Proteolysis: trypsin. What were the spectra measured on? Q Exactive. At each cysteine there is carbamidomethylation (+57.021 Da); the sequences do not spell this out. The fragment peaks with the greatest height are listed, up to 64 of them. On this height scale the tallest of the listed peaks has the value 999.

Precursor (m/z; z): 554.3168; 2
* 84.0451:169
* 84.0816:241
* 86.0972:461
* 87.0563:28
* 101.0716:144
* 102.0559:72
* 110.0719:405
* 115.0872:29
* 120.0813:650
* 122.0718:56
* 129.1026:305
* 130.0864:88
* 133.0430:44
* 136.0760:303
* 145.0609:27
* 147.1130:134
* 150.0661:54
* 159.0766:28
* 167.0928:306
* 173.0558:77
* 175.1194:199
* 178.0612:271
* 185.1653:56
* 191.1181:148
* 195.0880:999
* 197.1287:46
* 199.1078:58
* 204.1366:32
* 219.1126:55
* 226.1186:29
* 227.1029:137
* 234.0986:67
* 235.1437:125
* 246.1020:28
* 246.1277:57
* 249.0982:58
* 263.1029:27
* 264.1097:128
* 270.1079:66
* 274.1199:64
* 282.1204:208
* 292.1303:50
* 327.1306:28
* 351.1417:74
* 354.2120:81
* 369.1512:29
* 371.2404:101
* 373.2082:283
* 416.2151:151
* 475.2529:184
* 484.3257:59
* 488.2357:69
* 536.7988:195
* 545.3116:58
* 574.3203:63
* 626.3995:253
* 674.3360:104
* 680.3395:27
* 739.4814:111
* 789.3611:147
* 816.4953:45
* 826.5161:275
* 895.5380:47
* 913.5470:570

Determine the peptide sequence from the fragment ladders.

The precursor has m/z 554.3168 and charge 2+, which gives a neutral mass of 1106.619 Da.

y series, reading in from the C-terminus, initial value water plus a proton (19.018):
y1 175.1194: +156.1016 = R
y3 371.2404: +196.1210 = a gap that may be P + V (this step gives no order)
y4 484.3257: +113.0853 = L/I
y6 626.3995: +142.0738 = a mass that would fit A + A
y7 739.4814: +113.0819 = L/I
y8 826.5161: +87.0347 = S
y9 913.5470: +87.0309 = S
Remainder from the last y ion to MH+: 194.08 = a gap that may be G + H (this step gives no order)

b series, read from the N-terminus, beginning at a proton (1.007):
b2 195.0880: +194.0807 = a gap that may be G + H (this step gives no order)
b3 282.1204: +87.0324 = S
b4 369.1512: +87.0308 = S

Combined: [194.0807 Da]SSL[142.0738 Da]L[196.1210 Da]R. These steps give only the mass of each gap. Mass does not tell L from I, so L stands for either.

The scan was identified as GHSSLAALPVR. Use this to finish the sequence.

194.0807: GH, 194.080 by calculation
142.0738: AA, 142.074 by calculation
196.1210: PV, 196.121 by calculation
Peptide mass: 1106.620 Da (calculated).

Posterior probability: 99%
Labelled peaks:
175.1194 → y1+
371.2404 → y3+
484.3257 → y4+
626.3995 → y6+
739.4814 → y7+
826.5161 → y8+
913.5470 → y9+
195.0880 → b2+
282.1204 → b3+
369.1512 → b4+
354.2120 → y3-NH3+
895.5380 → y9-H2O+
264.1097 → b3-H2O+
351.1417 → b4-H2O+
167.0928 → a2+
545.3116 → p-H2O++
197.1287 → internal-PV
86.0972 → imm L/I
110.0719 → imm H